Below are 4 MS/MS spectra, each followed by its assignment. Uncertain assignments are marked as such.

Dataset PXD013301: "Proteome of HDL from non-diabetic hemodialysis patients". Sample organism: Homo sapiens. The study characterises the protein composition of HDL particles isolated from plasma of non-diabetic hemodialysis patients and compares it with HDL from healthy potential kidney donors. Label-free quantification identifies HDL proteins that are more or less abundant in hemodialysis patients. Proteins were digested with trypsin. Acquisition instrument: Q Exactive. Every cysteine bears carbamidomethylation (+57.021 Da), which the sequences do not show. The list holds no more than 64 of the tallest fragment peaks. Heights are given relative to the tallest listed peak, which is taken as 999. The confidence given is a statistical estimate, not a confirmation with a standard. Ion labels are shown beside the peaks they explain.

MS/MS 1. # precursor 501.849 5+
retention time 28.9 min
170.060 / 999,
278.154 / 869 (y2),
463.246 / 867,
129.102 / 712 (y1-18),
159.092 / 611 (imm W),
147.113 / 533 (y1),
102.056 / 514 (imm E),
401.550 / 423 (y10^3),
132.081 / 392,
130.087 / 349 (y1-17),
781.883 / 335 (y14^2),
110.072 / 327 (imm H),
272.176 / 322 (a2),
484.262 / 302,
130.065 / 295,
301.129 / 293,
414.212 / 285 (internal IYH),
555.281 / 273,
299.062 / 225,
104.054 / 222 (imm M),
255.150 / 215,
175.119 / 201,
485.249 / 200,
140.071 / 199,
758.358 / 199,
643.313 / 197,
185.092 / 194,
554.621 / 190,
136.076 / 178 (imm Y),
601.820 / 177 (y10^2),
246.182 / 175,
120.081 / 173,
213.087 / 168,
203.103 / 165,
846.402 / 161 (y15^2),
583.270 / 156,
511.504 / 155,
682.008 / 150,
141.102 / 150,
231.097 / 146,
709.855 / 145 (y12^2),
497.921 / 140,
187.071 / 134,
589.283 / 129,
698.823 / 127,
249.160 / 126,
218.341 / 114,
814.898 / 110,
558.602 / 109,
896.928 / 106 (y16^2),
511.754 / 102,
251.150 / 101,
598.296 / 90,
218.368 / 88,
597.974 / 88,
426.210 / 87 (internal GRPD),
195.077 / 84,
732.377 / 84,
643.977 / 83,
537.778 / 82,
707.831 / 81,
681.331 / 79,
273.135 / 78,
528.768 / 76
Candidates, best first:
* WIYHLTEGSTDLRTEGRPDMK (confidence 90%)

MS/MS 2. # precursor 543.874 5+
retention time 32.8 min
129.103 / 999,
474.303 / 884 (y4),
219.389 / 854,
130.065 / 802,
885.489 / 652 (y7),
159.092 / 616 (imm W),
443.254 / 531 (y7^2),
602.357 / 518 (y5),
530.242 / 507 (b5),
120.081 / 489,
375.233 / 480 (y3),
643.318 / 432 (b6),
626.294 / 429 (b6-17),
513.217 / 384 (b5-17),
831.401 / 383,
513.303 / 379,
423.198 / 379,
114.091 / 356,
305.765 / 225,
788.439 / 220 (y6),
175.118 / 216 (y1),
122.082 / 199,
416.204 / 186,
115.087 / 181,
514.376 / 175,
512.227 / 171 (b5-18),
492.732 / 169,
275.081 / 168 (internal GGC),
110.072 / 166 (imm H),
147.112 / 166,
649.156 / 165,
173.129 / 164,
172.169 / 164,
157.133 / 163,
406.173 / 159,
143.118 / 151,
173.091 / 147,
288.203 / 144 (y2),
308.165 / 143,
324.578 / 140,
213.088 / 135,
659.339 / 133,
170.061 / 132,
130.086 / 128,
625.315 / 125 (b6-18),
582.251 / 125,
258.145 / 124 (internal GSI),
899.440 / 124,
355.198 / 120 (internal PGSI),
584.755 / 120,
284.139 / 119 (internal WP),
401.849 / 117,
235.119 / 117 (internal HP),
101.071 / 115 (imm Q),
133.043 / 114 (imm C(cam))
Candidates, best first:
* KCPGSIVGGCVAHPHSWPWQVSLR (confidence 90%)

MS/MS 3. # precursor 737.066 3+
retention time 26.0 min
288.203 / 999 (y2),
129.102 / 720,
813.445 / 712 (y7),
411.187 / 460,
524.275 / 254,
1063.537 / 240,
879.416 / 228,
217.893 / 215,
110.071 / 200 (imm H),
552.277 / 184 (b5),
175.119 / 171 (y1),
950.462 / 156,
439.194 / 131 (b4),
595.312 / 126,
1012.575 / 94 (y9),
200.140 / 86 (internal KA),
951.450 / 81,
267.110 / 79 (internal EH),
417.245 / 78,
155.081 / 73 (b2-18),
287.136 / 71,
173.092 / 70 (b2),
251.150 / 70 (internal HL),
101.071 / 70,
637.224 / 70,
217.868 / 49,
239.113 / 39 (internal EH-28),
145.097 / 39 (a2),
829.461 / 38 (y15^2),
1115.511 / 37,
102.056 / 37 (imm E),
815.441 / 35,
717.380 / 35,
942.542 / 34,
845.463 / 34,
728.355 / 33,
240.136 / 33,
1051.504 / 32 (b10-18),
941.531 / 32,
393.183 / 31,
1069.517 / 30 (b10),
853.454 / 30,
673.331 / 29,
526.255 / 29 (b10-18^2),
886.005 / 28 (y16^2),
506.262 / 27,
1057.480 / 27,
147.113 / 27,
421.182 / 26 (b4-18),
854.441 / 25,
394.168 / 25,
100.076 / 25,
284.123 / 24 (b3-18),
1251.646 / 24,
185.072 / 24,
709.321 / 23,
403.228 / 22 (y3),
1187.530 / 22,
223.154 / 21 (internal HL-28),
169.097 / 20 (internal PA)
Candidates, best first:
* ATEHLSTLSEKAKPALEDLR (confidence 99%)

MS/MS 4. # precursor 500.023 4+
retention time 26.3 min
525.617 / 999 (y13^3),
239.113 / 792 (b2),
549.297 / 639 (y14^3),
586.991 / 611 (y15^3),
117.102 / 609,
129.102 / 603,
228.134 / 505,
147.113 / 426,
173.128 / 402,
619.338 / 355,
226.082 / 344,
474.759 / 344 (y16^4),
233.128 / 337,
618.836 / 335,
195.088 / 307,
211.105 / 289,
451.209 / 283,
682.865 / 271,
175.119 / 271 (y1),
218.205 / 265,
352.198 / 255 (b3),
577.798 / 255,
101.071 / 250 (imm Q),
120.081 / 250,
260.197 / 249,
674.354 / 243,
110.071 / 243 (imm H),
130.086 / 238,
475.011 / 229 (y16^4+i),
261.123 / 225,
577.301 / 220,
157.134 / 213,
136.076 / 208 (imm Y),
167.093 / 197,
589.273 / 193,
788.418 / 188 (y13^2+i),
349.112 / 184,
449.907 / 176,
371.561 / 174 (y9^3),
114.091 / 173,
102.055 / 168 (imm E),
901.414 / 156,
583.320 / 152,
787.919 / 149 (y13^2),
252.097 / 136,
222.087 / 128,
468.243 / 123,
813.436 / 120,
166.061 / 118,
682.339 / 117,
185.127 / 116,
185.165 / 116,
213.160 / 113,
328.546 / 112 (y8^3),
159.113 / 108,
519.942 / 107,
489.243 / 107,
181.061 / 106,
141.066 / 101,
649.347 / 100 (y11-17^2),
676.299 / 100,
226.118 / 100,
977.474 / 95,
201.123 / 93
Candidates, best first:
* THLAPYSDELRQRLAAR (confidence 45%)
* other (confidence 55%)